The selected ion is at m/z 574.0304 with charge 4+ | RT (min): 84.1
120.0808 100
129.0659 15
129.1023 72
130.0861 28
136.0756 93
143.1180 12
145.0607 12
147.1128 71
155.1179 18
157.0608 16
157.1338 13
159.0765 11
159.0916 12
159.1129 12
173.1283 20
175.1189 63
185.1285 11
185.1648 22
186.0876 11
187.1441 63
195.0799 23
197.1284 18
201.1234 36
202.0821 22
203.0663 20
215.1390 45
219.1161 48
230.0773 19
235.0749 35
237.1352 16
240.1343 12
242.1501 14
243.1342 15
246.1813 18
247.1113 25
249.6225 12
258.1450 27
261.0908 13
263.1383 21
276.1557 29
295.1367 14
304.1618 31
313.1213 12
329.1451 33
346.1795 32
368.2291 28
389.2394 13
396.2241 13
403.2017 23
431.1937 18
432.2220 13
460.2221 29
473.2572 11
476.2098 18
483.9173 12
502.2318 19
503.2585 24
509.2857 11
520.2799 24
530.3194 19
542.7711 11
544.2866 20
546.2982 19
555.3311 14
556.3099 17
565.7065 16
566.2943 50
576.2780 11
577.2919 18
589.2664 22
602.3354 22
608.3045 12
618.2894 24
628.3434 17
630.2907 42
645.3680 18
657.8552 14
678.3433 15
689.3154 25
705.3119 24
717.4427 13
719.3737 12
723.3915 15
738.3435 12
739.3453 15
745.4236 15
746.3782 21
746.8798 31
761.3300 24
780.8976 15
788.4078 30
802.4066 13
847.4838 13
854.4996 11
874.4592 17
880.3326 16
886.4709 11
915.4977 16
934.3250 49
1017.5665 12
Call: M[Oxidation]VVNEGSDGGQSVYHVHLHVL [near certain]
Modifications: oxidation on M1
Molecular formula: C99H153N29O32S
Calculated monoisotopic mass: 2292.0957 Da
Error: -1.4 ppm
Matched intensity: 17%
Source protein: Adenosine 5'-monophosphoramidase HINT1 (HINT1, P49773)
Protein positions: 96-116
Observed mass: 2292.092 Da
Order not shown by the fragments: M1-V2, G6-S7, G9-Q11, S12-V13, V16-L18, H19-L21
Labelled peaks:
ion	m/z
imm. Y	136.0756
a2+	219.1161
b2+	247.1113
b3+	346.1795
y3+	368.2291
b4-CH4SO+	396.2241
b4+	460.2221
y8++	509.2857
b5+	589.2664
y10++	602.3354
y11-NH3++	657.8552
y6+	717.4427
y13++	723.3915
y14++	780.8976
y7+	854.4996
y8+	1017.5665

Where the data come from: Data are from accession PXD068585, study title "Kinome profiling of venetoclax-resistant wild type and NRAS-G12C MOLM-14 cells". The sample is from Homo sapiens. Sample conditions: strain: MOLM-14; material: cells; genotype: NRAS G12C; extract: multiplexed kinase inhibitor bead enrichment. Proteolysis: trypsin. Spectra were recorded on Q Exactive HF using HCD fragmentation.